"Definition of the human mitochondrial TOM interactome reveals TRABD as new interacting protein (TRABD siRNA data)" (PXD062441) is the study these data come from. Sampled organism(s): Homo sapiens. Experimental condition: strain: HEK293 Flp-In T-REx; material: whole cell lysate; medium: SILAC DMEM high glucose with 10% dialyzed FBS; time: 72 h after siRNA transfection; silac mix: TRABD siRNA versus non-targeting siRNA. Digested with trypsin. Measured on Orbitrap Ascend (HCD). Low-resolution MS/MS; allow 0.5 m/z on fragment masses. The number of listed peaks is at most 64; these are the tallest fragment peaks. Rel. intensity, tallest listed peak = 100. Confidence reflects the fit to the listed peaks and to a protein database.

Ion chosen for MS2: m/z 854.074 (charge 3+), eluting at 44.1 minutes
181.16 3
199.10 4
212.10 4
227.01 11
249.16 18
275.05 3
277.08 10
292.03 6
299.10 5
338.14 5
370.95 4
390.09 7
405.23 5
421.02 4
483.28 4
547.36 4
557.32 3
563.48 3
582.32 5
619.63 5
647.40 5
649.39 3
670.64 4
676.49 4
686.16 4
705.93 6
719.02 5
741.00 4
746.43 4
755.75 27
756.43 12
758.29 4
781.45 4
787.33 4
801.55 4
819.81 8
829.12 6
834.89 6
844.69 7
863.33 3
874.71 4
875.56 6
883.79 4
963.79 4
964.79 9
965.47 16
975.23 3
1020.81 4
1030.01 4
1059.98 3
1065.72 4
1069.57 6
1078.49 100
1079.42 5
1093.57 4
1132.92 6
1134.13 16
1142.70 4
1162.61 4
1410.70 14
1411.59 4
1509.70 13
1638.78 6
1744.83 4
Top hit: LYQPEYQEVSTEEQR[+10.0083]EEISGK[+8.0142]
Confidence: 0.99
Next best: none
Formula: C97[13C]12H168N22[15N]6O42 | Calculated mass: 2559.2096 Da | Explained intensity: 56% | Bond coverage: 10 of 20 | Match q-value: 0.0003 | Protein: Hypoxia up-regulated protein 1 (HYOU1, Q9Y4L1) | Organism: Homo sapiens | Neutral mass: 2559.200 Da | Order not shown by the fragments: L1-Y2, Y6-Q7, S10-E12, E13-I18, G20-K21
Interpreted peaks: 212.10 is y2, 249.16 is a2, 277.08 is b2, 299.10 is y3, 405.23 is b3, 547.36 is y9^2+, 705.93 is y12^2+, 746.43 is y13-18^2+, 755.75 is y13^2+, 756.43 is y19-17^3+ or y19-18^3+, 819.81 is y14^2+, 965.47 is y16^2+, 1030.01 is y17^2+, 1069.57 is y18-18^2+, 1078.49 is y18^2+, 1093.57 is y9, 1142.70 is y19^2+, 1410.70 is y12, 1411.59 is y12 13C, 1509.70 is y13, 1638.78 is y14